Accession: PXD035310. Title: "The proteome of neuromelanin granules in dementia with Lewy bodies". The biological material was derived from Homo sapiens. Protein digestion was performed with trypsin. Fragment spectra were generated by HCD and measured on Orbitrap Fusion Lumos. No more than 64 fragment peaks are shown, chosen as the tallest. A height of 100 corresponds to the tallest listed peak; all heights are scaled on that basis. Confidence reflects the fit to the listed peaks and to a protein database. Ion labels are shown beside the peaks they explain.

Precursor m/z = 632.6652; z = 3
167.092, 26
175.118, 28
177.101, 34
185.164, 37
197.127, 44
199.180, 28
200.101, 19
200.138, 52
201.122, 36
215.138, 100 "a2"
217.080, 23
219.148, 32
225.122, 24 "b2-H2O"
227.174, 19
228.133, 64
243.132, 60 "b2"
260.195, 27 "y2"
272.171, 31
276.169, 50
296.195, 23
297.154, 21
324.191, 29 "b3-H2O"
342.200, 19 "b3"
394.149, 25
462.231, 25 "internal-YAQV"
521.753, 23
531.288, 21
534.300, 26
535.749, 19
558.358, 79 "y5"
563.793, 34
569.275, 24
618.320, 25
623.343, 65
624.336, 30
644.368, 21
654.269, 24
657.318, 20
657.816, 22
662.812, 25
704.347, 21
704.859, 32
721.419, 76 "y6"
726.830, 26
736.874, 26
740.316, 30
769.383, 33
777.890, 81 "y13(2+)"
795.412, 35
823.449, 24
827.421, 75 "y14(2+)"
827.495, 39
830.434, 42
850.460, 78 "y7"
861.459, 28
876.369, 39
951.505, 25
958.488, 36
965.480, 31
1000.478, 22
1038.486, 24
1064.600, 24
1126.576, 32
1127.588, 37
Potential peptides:
1) ELVFKEDGQEYAQVIK (favoured)
Precursor neutral mass: 1894.974 Da